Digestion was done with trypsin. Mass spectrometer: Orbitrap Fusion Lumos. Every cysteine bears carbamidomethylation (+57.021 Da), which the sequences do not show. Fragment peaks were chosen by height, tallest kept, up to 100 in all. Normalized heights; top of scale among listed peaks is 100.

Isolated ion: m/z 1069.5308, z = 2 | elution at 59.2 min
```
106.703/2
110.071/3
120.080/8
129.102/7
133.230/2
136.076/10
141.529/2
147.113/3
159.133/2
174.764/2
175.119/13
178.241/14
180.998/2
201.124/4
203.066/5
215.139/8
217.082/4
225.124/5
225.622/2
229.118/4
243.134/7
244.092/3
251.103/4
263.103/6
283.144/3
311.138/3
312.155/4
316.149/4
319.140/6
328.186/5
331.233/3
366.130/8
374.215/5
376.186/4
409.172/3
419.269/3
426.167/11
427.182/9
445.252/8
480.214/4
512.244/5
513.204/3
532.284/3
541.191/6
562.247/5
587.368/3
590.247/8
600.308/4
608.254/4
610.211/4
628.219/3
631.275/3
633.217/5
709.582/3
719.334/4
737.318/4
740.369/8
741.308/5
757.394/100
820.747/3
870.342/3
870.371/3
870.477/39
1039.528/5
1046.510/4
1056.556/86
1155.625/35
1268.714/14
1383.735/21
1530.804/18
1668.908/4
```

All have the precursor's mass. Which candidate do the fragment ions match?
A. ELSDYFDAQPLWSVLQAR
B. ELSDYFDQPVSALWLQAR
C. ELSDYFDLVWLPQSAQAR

ELSDYFDLVWLPQSAQAR (C). Totals of matched b and y ions: 8 for A, 8 for B and 14 for C.

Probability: 0.99
Peak annotations:
y7 757.394
y9 1056.556
y8 870.477
y10 1155.625
y12 1383.735
y13 1530.804
y11 1268.714
y1 175.119
int(DYF) 426.167
immonium Y 136.076
b4-H2O 427.182
b5-H2O 590.247
a2 215.139
int(SDY) 366.130
immonium F 120.080
y7-NH3 740.369
y4 445.252
b2 243.134
int(FD) 263.103
int(DYFD) 541.191
b2-H2O 225.124
int(SD) 203.066
int(PQSAQ) 512.244
y3 374.215
y9-NH3 1039.528
int(DLV) 328.186
int(DL) 229.118
b3-H2O 312.155
int(LSD) 316.149
int(LS) 201.124
int(FDL) 376.186
b6-H2O 737.318
b5 608.254
y5 532.284
int(YF-CO) 283.144
b7 870.342
int(YF) 311.138